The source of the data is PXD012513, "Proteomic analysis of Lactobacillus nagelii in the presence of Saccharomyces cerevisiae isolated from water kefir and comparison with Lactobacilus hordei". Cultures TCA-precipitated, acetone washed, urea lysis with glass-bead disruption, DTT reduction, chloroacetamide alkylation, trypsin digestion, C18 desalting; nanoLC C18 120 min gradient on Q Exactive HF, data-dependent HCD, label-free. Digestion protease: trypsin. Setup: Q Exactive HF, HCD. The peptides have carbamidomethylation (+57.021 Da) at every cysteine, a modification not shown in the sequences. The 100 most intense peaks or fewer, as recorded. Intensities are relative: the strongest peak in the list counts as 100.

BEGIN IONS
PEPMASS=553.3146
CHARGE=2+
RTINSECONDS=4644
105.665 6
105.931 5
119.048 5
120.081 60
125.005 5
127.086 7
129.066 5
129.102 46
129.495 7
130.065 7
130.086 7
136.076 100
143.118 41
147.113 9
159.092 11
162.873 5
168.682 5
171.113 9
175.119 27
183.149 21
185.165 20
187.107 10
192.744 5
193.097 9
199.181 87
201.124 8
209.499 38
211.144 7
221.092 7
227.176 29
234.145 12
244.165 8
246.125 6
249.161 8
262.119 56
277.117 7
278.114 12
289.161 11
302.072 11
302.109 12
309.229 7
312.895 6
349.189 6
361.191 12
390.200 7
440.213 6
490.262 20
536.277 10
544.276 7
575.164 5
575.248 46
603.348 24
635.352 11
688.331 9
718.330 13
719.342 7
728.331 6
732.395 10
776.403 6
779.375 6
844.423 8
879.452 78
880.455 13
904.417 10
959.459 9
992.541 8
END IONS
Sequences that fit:
1. IIFELGGTQK 99%
Modified residues: none; Chemical formula: C51H84N12O15; Mass error: -2.9 ppm; Matched intensity: 36%; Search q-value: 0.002; Protein: Manganese transport regulator (BSQ49_01355, A0A3Q8CWY6); Position in protein: 11-20; Organism: Liquorilactobacillus hordei; Stretches of unproven order: G6-Q9
Assignments: {"120.081": "imm(F)", "129.102": "y1-H2O", "130.086": "y1-NH3", "147.113": "y1", "199.181": "a2", "227.176": "b2", "390.200": "IFE internal", "490.262": "y5", "603.348": "y6", "732.395": "y7", "879.452": "y8", "880.455": "y8 isotope", "992.541": "y9"}